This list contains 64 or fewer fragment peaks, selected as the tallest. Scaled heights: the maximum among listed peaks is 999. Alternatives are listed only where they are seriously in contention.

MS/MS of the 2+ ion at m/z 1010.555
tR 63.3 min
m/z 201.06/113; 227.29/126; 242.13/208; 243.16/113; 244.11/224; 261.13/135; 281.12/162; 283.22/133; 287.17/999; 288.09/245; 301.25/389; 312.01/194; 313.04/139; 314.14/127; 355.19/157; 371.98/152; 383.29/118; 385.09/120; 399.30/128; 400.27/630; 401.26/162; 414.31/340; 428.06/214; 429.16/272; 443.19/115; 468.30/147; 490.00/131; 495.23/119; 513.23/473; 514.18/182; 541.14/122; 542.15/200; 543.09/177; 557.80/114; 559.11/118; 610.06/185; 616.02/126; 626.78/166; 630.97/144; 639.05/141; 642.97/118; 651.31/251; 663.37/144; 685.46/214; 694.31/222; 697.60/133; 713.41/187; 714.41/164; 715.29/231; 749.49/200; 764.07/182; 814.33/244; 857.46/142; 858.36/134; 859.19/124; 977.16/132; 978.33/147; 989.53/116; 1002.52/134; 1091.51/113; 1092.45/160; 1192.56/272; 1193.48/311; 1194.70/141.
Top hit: SAQILSDLTNYTSIVLGPK, probability 99%
PTMs: none
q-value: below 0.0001
Organism: Bacillus subtilis
Precursor neutral mass: 2019.095 Da
Order not shown by the fragments: S1-Q3, L5-D7, N10-Y11, S13-V15, P18-K19
Annotation: 244.11 (y2), 283.22 (y3-H2O), 287.17 (b3), 301.25 (y3), 400.27 (b4), 401.26 (b4 M+1), 414.31 (y4), 495.23 (b5-H2O or y5-H2O), 513.23 (y5 or b5), 713.41 (y7), 715.29 (b7), 814.33 (y8), 1091.51 (y10), 1192.56 (y11)

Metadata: Species sampled: Bacillus subtilis subsp. subtilis NCIB 3610 = ATCC 6051 = DSM 10. Recorded for this sample: strain: NCIB 3610; material: pellicle biofilm cells; time: 28 h. Proteins were proteolysed with trypsin. Precursor fragmentation: HCD. The fragment scans are low resolution (about ±0.5 m/z).